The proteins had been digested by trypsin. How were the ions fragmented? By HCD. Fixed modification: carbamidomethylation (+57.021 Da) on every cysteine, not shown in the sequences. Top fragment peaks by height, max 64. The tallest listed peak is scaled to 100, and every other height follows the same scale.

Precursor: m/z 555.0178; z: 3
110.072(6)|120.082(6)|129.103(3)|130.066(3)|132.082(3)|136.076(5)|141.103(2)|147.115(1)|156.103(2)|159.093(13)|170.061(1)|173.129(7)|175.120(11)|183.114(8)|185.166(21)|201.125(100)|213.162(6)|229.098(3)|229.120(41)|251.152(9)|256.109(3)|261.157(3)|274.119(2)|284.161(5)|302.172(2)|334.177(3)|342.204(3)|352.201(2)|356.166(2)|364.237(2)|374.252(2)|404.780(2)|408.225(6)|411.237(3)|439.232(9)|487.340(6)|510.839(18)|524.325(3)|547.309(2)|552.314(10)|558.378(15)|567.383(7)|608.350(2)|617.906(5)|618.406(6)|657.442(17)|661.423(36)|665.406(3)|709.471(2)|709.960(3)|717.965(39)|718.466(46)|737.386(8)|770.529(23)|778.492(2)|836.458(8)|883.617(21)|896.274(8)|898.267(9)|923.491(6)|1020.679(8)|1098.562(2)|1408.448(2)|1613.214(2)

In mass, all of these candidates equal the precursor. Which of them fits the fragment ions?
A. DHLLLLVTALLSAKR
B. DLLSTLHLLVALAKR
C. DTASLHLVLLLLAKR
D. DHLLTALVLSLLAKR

DLLSTLHLLVALAKR, choice B.

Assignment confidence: 99%
Interpreted peaks: 175.12 -> y1, 374.25 -> y3, 487.34 -> y4, 558.38 -> y5, 657.44 -> y6, 770.53 -> y7, 883.62 -> y8, 1020.68 -> y9, 510.84 -> y9(2+), 567.38 -> y10(2+), 617.91 -> y11(2+), 661.42 -> y12(2+), 717.97 -> y13(2+), 229.12 -> b2, 342.20 -> b3, 201.13 -> a2, 185.17 -> internal LV-28, 213.16 -> internal LV, 251.15 -> internal LH, 284.16 -> internal LST-18, 302.17 -> internal LST, 352.20 -> internal TLH, 364.24 -> internal LHL, 439.23 -> internal STLH, 110.07 -> H immonium, 618.41 -> y11(2+) M+1, 718.47 -> y13(2+) M+1